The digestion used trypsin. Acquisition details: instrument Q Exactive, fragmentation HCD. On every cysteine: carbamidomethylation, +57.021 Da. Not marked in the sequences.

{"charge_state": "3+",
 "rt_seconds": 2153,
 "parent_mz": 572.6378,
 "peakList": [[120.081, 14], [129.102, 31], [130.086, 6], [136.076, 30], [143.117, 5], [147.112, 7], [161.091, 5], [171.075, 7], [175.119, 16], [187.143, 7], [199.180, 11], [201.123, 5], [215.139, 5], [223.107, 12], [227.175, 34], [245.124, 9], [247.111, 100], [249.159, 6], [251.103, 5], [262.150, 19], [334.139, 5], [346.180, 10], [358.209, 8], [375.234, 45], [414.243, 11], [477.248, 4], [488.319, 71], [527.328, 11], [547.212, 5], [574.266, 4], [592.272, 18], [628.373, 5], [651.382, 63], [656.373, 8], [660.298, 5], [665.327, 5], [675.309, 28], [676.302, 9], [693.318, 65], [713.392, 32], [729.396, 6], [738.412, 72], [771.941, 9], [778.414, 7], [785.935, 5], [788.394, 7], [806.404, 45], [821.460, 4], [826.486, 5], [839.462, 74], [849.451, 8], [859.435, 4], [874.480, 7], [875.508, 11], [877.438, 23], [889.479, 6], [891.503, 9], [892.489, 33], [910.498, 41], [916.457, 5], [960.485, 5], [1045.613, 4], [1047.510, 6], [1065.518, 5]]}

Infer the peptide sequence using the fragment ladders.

From precursor m/z 572.6378 and charge 3+, the neutral mass comes to 1714.892 Da.

Start at 19.018 (water plus a proton) and follow the y series from the C-terminus:
y1 175.119: +156.101 = R
y2 262.150: +87.031 = S
y3 375.234: +113.084 = L/I
y4 488.319: +113.085 = L/I
y5 651.382: +163.063 = Y
y6 738.412: +87.030 = S
y7 839.462: +101.050 = T
y8 910.498: +71.036 = A
From the last y ion up to MH+: 805.40 = a gap, not read here

The b series goes from the N-terminus, and its starting value is a proton (1.007):
b 477.248: +476.241 = a gap, not read here
b 592.272: +115.024 = D
b 693.318: +101.046 = T
b 806.404: +113.086 = L/I
b 877.438: +71.034 = A
b 1065.518: +188.080 = a gap that may be G + M, or S + T (this step gives no order)

These steps get as far as (476.241 Da)DTLATSYLLSR, leaving the gaps open. L is written for L/I.

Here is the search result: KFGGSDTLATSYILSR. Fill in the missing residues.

476.241: KFGGS, 476.238 by calculation
Its calculated mass is 1714.889 Da, and the precursor gives 1714.892.

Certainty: 99%
Fragment ions: 839.462: y7+, 738.412: y6+, 488.319: y4+, 693.318: b7+, 651.382: y5+, 806.404: b8+, 375.234: y3+, 910.498: y8+, 227.175: internal IL, 892.489: y8-H2O+, 136.076: Imm-Y, 675.309: b7-H2O+, 877.438: b9+, 262.150: y2+, 592.272: b6+, 175.119: y1+, 120.081: Imm-F, 223.107: internal SY-CO, 199.180: internal IL-CO, 245.124: y2-NH3+, 849.451: a9+, 358.209: y3-NH3+, 187.143: internal TL-CO, 788.394: b8-H2O+, 1047.510: b11-H2O+, 251.103: internal SY, 960.485: b10-H2O+, 201.123: internal LS, 665.327: a7+, 215.139: internal TL, 1065.518: b11+, 859.435: b9-H2O+, 574.266: b6-H2O+, 477.248: b5+